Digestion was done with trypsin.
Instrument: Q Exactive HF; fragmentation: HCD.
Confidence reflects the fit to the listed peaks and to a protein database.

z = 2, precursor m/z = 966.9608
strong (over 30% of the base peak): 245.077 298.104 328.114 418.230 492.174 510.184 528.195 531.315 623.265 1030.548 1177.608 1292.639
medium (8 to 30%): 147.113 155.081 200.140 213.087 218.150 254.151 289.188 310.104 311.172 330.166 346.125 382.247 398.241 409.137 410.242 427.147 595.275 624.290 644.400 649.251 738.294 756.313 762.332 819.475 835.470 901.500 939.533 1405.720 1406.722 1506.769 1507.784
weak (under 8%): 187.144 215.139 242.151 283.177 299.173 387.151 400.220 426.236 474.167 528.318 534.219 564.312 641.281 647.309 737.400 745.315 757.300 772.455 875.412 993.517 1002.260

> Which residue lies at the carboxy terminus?
It is lysine (K).

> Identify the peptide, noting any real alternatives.
[Gln->pyro-Glu]-QADETLDFEEQILEAAK
Certainty: confident
Runners-up: none found

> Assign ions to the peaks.
mz,ion
147.113,y1
218.150,y2
289.188,y3
418.230,y4
531.315,y5
644.400,y6
772.455,y7
901.500,y8
1030.548,y9
1177.608,y10
1292.639,y11
1405.720,y12
1506.769,y13
298.104,b3
427.147,b4
528.195,b5
641.281,b6
756.313,b7
200.140,y2-H2O
400.220,y4-H2O
409.137,b4-H2O
510.184,b5-H2O
623.265,b6-H2O
738.294,b7-H2O
155.081,a2
187.144,int(TL-CO)
215.139,int(TL)
242.151,int(QI)
245.077,int(DE)
328.114,int(DET-H2O)
330.166,int(TLD)
346.125,int(DET)
387.151,int(EEQ)
534.219,int(FEEQ)
1406.722,y12 isotope
1507.784,y13 isotope